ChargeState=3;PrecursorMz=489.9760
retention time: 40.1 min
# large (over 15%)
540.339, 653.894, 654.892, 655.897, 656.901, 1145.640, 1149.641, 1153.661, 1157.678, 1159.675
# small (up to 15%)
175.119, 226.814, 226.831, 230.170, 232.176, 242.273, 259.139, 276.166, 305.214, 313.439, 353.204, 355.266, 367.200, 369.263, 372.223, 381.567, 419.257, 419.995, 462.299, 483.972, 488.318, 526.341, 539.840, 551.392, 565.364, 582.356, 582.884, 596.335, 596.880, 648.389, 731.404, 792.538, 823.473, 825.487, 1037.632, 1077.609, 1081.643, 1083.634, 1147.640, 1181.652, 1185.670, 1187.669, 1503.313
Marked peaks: y1 (175.119) | y2 (276.166) | y4 (488.318) | y7 (731.404) | b1^2+ (369.263) | b5^2+ (540.339) | b6^2+ (596.880) | y2-NH3 (259.139) | y3-NH3 (372.223) | precursor-H2O^3+ (483.972) | cleaved tag (305.214)
Leading candidate: [TMTpro]-K[TMTpro]GGEVLTR (90%)
Precursor mass error: -0.3 ppm
Precursor neutral mass: 1466.906 Da
Residues whose order the peaks leave open: G2-E4

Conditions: The peptides come from proteins digested with trypsin. What were the spectra measured on? Orbitrap Fusion Lumos.